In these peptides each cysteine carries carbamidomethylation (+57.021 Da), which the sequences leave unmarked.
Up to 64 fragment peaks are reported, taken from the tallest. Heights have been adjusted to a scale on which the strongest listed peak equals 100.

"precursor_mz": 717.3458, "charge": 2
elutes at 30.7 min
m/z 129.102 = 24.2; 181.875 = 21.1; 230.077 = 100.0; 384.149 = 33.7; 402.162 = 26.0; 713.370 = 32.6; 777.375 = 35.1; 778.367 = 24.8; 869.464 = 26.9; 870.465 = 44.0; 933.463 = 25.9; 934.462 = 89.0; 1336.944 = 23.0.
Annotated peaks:
- 777.375: y7
- 933.463: y9
- 230.077: b2
- 402.162: b4
- 713.370: y7-CH4SO
- 869.464: y9-CH4SO
- 384.149: b4-H2O
Top hit: DNATVGVGM(ox)GQVNR
Confidence in the match: 0.90
PTMs: oxidation on M9; Molecular formula: C56H96N20O22S; Calculated mass: 1432.6729 Da; Precursor error: +2.9 ppm; Explained intensity: 55%; Protein: Bifunctional phosphoribosylaminoimidazolecarboxamide formyltransferase/IMP cyclohydrolase (purH, A0ACD4B8Z2); Precursor neutral mass: 1432.677 Da

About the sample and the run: Material from Microbacterium sp. was analysed. Conditions of this sample: strain: Viu2A. The proteins had been digested by trypsin. MS used: Q Exactive HF.